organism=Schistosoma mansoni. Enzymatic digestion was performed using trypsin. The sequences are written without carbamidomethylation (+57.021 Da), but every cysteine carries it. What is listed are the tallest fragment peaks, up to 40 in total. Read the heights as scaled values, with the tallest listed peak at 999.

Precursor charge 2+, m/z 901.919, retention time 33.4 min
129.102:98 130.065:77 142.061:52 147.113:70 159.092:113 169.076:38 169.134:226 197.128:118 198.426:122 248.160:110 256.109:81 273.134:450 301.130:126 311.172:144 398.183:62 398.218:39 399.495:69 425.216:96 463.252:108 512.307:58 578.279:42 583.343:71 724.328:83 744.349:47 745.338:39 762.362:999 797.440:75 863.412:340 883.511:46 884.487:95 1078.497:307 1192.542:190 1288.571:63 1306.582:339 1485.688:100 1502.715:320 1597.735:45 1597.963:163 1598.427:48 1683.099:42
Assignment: NWPVNNSQTPSDNTTK, probability 99%
Modified residues: none
Chemical formula: C75H115N23O29
Calculated mass: 1801.8231 Da
Explained intensity: 79%
Bonds covered: 11 of 15
Protein: Coatomer subunit beta (A0A3Q0KKR9)
Measured neutral mass: 1801.823 Da
Residues the ladder does not order: N1-W2, S7-Q8, P10-S11, N13-T14
Peak assignments: 762.362 is y7; 273.134 is a2; 863.412 is y8; 1306.582 is y12; 1502.715 is y14; 1078.497 is y10; 169.134 is internal PV-CO; 1192.542 is y11; 311.172 is internal PVN; 301.130 is b2; 197.128 is internal PV; 159.092 is W immonium; 248.160 is y2; 463.252 is y4; 1485.688 is y14-NH3; 129.102 is y1-H2O; 425.216 is internal PVNN; 147.113 is y1; 1288.571 is y12-H2O; 398.183 is b3; 744.349 is y7-H2O; 578.279 is y5; 745.338 is y7-NH3